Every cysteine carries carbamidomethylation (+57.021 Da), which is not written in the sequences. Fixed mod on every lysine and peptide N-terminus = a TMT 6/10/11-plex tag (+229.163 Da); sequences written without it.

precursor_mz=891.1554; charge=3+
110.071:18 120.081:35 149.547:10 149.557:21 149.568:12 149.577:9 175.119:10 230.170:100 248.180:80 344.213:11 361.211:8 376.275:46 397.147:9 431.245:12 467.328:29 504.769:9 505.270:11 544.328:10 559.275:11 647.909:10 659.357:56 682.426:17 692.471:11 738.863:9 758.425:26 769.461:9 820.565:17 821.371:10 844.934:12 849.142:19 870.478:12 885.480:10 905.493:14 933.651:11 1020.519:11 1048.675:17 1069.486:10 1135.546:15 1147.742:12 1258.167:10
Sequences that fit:
- NSLDVFDDNQFVDISKK: 99%
Chemical formula: C111[13C]12H194N25[15N]3O37
Error: -1.1 ppm
Explained intensity: 58%
Backbone bonds with an ion: 14 of 16
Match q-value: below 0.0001
Precursor neutral mass: 2670.444 Da
Order taken from the database: N9-Q10, S15-K16
Peaks accounted for: immonium F at 120.081, whole tag at 230.170, b1 at 344.213, y1 at 376.275, b2 at 431.245, y4^2 at 467.328, b3 at 544.328, y7^2 at 647.909, b4 at 659.357, b5 at 758.425, y3 at 820.565, prec-17^3 at 885.480, b6 at 905.493, y4 at 933.651, b7 at 1020.519, y5 at 1048.675, b8 at 1135.546, y6 at 1147.742

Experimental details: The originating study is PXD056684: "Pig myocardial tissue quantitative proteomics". The biological material was derived from Sus scrofa domesticus. Recorded for this sample: strain: Large White; material: myocardial tissue. Cleavage enzyme: trypsin. The measurements used Orbitrap Fusion as the mass spectrometer and HCD for fragmentation.